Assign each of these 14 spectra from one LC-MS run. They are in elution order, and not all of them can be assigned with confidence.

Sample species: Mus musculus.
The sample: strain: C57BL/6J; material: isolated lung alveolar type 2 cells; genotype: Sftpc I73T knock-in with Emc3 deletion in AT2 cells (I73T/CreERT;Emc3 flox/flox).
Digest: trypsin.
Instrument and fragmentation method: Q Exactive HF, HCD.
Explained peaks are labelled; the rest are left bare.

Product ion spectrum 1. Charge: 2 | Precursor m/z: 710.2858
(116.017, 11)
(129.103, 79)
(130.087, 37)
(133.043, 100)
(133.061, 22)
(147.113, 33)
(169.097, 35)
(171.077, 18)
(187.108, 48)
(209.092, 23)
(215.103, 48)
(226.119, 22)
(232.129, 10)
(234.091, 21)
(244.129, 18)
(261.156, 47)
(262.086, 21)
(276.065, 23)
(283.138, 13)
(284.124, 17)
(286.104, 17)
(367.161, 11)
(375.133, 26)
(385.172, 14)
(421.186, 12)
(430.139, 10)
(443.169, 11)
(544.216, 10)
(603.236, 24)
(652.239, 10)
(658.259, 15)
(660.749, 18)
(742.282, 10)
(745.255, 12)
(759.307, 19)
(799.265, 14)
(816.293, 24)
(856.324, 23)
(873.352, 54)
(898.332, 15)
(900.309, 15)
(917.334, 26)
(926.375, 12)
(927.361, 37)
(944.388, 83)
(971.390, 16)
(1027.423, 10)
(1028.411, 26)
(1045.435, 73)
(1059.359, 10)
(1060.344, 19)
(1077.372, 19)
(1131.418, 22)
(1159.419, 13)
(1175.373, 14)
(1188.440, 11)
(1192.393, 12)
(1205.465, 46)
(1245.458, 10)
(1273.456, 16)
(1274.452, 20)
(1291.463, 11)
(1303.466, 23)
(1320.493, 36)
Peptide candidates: no peptide assigned

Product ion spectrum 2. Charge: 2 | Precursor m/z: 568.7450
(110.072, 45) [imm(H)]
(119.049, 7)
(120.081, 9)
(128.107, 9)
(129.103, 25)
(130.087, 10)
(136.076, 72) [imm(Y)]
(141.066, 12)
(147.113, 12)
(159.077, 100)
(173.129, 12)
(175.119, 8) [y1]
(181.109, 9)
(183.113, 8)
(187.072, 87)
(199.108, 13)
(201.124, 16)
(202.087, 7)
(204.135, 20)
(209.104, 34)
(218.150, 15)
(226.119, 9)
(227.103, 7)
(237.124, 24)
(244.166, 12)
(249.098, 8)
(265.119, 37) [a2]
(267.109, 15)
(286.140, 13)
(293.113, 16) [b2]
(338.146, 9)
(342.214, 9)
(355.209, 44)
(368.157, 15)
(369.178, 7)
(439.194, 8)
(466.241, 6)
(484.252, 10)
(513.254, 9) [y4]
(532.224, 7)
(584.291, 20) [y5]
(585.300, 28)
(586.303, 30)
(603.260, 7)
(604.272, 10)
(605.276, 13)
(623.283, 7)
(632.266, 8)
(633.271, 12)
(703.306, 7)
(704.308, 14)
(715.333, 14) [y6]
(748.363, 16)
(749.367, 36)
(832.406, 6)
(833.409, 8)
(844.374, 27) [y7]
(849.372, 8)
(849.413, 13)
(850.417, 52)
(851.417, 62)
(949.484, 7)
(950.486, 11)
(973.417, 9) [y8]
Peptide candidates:
1. YEEMANHSR 90%
Mass error: +3.3 ppm | Intensity explained: 21% | Source protein: Keratin, type II cytoskeletal 7 (Krt7, Q9DCV7) | Residues: 262-270 | Residues the ladder does not order: N6-S8

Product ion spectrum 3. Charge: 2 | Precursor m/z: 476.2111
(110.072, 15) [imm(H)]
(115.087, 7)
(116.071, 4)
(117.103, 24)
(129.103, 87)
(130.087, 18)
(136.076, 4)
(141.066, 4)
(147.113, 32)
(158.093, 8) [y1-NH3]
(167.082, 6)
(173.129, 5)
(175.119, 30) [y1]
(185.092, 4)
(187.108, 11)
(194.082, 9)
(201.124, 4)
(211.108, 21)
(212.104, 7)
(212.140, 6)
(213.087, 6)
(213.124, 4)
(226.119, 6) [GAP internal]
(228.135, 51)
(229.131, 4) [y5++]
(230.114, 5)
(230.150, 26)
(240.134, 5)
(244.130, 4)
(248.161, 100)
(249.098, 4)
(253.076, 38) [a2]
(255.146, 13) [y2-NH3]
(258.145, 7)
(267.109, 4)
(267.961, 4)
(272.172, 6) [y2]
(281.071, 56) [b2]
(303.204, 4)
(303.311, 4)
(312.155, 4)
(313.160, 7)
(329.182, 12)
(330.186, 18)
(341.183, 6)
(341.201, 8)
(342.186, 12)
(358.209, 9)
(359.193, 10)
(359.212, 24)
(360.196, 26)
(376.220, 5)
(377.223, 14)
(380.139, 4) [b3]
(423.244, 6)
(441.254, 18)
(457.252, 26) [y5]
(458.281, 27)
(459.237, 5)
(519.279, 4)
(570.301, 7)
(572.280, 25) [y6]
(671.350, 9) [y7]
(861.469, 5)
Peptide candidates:
1. C(+39.99)HVDGGAPR 65%
2. none of these 35%

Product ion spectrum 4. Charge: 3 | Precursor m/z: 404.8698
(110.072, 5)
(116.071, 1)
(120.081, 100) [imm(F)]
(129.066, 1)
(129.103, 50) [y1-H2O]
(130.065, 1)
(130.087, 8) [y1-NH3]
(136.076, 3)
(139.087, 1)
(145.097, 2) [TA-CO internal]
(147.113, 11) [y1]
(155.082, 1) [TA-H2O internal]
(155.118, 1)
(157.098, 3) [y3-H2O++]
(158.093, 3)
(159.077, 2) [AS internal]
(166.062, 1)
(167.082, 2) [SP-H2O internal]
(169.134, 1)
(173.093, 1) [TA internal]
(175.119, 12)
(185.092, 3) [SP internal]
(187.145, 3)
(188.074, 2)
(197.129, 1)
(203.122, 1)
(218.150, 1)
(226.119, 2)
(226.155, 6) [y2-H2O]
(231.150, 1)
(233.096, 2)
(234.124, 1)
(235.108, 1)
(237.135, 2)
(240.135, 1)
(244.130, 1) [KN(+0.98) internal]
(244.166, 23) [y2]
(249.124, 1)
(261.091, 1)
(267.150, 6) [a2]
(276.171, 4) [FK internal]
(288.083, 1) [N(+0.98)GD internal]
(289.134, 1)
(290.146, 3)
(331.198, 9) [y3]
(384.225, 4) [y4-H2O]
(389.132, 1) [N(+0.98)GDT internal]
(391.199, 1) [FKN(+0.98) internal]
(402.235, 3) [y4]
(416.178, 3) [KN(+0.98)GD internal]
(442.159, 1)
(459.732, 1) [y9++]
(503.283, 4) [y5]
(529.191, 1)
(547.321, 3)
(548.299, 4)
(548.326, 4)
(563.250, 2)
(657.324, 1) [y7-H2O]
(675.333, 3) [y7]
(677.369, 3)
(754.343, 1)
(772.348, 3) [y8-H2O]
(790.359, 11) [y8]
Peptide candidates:
1. FFKN(+0.98)GDTASPK 99%
Mass error: +4.4 ppm | Intensity explained: 78% | Source protein: Protein disulfide-isomerase (P4hb, P09103) | Residues: 106-116 | Residues the ladder does not order: G5-D6

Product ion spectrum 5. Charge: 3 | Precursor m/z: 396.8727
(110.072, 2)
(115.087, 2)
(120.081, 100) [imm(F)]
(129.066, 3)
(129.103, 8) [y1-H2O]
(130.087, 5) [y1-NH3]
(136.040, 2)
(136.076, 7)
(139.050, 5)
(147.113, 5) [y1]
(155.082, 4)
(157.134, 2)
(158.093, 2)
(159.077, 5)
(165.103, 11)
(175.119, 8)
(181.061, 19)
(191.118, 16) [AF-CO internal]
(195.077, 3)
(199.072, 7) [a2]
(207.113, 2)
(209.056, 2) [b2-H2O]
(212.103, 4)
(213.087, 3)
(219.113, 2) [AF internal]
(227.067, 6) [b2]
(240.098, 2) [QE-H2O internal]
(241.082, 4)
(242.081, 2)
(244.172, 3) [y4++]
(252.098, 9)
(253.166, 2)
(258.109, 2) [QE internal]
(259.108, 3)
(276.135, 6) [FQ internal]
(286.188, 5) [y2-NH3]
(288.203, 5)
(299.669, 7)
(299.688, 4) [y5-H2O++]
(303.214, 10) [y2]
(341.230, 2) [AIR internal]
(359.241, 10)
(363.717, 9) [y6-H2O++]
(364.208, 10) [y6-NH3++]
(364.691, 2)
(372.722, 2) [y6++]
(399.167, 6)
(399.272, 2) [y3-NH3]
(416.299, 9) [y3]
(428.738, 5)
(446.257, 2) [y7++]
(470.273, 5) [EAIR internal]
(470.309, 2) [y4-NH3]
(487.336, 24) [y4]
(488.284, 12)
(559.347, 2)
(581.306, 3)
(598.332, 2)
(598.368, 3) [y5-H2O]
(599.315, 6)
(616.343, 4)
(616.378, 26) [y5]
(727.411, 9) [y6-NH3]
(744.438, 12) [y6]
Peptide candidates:
1. ED(-18.01)AFQEAIRK 55%
2. E(-18.01)DAFQEAIRK 35%
Source protein: Pulmonary surfactant-associated protein B (Sftpb, P50405) | Residues: 84-93

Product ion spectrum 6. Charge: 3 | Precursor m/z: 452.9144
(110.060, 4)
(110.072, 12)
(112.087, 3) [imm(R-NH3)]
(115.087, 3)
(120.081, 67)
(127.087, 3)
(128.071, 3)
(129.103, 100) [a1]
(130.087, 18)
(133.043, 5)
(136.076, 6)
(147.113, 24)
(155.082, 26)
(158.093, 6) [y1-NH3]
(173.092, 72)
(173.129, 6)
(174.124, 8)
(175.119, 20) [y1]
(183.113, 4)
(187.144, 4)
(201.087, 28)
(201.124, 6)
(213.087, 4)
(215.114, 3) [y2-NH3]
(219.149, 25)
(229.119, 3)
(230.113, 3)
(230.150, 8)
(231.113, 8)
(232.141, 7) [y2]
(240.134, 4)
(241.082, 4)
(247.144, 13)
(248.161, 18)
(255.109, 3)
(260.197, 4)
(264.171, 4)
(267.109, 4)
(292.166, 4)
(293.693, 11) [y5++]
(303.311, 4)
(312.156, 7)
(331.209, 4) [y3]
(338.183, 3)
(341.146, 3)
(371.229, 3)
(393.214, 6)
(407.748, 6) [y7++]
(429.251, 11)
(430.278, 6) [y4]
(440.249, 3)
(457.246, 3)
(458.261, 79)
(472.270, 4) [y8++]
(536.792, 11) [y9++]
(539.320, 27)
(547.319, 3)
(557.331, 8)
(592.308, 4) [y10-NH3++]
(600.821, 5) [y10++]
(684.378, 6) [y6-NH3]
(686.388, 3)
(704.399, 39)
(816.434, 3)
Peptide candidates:
1. (+57.02)-VQEEIDRVVGR 75%
2. none of these 25%

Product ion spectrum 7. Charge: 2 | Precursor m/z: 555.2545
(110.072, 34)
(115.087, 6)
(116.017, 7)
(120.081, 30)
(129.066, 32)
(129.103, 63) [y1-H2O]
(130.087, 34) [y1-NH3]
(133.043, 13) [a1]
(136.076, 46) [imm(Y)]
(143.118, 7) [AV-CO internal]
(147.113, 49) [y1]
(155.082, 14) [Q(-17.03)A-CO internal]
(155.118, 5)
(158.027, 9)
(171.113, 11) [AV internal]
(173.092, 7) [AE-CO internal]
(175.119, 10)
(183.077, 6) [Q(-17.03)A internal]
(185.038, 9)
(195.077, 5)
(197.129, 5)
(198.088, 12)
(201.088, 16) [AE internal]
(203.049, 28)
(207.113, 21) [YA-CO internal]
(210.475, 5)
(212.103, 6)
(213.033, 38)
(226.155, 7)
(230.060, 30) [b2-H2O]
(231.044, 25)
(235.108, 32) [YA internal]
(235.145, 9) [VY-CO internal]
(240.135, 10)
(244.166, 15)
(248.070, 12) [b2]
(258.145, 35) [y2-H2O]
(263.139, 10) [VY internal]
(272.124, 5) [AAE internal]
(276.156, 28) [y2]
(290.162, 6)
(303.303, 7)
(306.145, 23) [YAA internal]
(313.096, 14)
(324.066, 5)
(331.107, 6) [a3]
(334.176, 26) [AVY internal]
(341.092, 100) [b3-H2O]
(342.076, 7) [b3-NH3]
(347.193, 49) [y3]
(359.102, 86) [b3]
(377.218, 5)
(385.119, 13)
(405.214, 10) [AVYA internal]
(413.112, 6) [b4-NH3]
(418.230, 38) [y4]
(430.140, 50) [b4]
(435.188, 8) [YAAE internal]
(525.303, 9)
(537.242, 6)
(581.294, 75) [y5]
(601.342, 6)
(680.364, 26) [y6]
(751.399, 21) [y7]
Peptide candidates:
1. C(+57.02)SQ(-17.03)AVYAAEK 75%
2. none of these 25%

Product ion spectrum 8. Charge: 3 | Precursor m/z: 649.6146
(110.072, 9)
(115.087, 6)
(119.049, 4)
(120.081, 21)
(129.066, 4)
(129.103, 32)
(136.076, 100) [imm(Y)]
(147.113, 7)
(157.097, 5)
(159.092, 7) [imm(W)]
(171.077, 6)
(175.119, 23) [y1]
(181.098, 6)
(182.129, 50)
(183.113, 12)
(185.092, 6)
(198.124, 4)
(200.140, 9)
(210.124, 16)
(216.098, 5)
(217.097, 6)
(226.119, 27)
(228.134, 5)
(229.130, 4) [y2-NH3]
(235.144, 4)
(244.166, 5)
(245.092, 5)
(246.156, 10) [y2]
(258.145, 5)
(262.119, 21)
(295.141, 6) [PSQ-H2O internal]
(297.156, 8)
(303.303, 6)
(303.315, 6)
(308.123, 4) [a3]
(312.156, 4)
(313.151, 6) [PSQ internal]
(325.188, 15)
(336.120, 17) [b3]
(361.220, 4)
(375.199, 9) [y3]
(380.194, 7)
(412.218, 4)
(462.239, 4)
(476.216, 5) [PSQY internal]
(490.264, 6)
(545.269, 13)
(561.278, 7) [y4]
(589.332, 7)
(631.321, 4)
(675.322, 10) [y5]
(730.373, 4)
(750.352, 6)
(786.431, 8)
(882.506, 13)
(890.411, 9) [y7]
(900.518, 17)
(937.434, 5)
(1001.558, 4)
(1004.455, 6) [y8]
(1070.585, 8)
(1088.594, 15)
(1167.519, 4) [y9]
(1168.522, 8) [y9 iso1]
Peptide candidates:
1. DGYMPSQYNSQNWEAR with an M+1 precursor 99%
Intensity explained: 34% | Residues the ladder does not order: D1-Y3, M4-Q7, S10-Q11

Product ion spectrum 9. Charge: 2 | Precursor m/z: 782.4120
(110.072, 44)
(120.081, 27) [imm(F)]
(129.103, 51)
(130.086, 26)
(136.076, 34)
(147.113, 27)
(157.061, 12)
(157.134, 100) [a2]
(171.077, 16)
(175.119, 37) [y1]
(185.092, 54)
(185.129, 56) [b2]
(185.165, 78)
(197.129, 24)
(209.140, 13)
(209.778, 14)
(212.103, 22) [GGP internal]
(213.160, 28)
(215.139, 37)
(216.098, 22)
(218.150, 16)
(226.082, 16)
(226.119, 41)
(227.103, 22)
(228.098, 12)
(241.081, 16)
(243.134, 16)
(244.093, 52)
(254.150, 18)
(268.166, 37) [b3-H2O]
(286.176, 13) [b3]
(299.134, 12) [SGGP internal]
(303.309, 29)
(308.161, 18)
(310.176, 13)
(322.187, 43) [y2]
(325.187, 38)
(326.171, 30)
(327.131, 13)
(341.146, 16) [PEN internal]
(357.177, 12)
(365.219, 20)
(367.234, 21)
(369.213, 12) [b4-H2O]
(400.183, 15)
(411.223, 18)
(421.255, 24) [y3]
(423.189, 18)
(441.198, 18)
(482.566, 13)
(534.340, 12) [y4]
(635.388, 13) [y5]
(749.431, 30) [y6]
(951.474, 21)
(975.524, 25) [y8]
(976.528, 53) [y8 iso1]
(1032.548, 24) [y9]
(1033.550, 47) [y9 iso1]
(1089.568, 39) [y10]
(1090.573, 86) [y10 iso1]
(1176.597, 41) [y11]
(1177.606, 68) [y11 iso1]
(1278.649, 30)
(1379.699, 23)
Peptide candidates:
1. ALTTSGGPENTLVFR with an M+1 precursor 90%
Intensity explained: 45% | Source protein: KN motif and ankyrin repeat domain-containing protein 2 (Kank2, Q8BX02) | Residues: 368-382 | Residues the ladder does not order: A1-L2, P8-E9

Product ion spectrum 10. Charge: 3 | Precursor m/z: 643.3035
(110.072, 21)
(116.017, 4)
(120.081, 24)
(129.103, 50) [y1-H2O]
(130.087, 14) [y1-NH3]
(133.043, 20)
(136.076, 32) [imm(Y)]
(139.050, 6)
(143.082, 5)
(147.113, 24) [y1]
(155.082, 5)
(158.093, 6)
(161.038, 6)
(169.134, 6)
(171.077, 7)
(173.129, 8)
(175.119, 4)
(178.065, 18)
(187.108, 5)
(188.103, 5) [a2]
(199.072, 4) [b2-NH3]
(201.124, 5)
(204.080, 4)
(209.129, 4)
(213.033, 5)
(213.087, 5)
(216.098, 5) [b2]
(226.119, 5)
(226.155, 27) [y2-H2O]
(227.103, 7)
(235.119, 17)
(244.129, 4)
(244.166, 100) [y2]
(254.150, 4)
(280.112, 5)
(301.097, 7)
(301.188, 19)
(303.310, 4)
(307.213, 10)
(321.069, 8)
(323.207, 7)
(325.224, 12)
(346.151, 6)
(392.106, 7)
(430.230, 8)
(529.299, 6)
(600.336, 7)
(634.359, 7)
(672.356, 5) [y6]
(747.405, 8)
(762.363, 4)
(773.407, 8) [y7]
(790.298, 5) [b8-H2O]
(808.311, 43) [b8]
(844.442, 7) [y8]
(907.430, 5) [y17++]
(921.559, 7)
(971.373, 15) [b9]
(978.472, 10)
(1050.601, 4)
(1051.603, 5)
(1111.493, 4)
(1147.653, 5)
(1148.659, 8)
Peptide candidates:
1. NTGTEAPDYLATVDVDPK + a sodium ion in place of a proton (+21.982 Da) (site open) 90%

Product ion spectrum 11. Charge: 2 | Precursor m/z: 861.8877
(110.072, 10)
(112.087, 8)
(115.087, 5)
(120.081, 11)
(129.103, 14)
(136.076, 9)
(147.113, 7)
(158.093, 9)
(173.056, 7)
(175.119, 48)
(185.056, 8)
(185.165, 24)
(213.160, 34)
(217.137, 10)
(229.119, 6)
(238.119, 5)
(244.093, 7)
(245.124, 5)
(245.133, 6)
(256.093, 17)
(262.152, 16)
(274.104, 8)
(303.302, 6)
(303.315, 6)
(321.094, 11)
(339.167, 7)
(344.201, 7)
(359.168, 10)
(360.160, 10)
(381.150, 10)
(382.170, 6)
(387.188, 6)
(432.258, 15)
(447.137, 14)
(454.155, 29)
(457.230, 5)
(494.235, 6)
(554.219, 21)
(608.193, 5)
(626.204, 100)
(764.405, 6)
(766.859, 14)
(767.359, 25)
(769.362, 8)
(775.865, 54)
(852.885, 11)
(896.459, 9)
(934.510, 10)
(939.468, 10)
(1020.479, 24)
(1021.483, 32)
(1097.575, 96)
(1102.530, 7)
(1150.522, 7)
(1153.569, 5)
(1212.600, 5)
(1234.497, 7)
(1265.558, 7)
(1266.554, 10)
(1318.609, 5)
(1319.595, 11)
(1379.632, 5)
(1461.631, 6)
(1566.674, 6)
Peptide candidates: unknown

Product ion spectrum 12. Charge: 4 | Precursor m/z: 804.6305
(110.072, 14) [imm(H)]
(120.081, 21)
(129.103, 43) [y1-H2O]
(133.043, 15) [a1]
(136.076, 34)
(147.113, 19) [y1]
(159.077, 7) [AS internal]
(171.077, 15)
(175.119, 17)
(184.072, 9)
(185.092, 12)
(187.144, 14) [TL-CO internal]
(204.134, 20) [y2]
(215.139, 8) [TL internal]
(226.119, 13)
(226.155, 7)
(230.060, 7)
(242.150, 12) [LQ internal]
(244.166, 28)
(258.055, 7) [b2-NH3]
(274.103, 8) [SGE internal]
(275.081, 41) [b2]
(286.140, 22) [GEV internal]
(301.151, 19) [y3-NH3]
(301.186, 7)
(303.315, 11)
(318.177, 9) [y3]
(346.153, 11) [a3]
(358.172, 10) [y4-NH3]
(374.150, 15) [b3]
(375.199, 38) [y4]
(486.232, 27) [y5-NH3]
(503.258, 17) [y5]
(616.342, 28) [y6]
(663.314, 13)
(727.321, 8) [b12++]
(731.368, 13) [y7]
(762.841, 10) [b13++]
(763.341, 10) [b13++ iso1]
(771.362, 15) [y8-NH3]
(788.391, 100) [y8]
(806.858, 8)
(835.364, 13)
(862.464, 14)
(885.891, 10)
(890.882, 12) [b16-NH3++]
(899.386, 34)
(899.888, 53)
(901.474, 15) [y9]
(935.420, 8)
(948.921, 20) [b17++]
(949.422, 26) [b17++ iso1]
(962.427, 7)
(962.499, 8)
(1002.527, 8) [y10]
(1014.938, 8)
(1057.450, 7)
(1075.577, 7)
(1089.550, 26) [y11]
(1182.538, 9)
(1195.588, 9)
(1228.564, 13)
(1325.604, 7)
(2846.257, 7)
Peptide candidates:
1. C(+57.02)NVSSLHTSH(+57.02)C(+57.02)LASGEVMVSTLGDLQGNGK 35%
2. C(+57.02)NVSSLH(+57.02)TSHC(+57.02)LASGEVMVSTLGDLQGNGK 35%
3. none of these 30%

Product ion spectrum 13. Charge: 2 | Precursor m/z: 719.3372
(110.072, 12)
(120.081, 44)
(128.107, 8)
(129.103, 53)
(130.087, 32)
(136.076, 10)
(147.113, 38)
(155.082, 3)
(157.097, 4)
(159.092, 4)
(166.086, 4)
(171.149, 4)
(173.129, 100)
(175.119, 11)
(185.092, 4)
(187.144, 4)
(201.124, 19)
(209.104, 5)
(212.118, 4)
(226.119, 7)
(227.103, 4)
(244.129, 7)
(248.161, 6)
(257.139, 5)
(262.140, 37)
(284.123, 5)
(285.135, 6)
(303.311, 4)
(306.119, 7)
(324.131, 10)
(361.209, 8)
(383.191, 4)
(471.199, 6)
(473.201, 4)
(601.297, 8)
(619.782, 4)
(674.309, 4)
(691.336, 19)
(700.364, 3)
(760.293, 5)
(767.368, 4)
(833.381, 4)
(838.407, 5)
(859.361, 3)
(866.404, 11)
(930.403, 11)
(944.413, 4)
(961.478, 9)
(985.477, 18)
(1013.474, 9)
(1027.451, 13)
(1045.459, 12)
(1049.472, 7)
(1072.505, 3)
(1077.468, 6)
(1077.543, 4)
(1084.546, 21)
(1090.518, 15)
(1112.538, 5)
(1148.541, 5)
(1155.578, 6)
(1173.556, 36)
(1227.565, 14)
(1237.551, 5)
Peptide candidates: not identified

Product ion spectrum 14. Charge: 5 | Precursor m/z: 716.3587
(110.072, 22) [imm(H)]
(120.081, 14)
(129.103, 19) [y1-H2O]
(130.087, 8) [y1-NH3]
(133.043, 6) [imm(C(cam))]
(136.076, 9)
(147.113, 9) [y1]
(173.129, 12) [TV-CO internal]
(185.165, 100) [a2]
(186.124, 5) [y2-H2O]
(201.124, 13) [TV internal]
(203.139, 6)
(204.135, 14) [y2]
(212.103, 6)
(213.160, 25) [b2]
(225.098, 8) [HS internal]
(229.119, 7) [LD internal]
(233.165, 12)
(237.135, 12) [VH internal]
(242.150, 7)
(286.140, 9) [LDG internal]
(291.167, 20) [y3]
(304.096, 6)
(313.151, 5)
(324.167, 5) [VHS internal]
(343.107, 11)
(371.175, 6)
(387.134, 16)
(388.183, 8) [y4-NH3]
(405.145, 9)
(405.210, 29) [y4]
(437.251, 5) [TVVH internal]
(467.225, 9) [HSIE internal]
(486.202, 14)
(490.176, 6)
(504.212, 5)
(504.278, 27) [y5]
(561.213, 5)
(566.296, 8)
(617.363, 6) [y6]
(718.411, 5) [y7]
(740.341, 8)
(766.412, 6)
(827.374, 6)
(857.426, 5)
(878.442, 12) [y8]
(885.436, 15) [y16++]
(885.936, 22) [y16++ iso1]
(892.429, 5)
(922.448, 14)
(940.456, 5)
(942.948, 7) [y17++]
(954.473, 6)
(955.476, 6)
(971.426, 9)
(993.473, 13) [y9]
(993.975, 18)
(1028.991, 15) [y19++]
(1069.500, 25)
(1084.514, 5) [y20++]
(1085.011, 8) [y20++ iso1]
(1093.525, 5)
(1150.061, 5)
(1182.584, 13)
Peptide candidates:
1. VLDGM(+15.99)TVVHSIELQ(-17.03)ATDGHDRPLTDC(+57.02)TIVNSGK 30%
2. VLDGMTVVH(+15.99)SIELQ(-17.03)ATDGHDRPLTDC(+57.02)TIVNSGK 5%
3. none of these 65%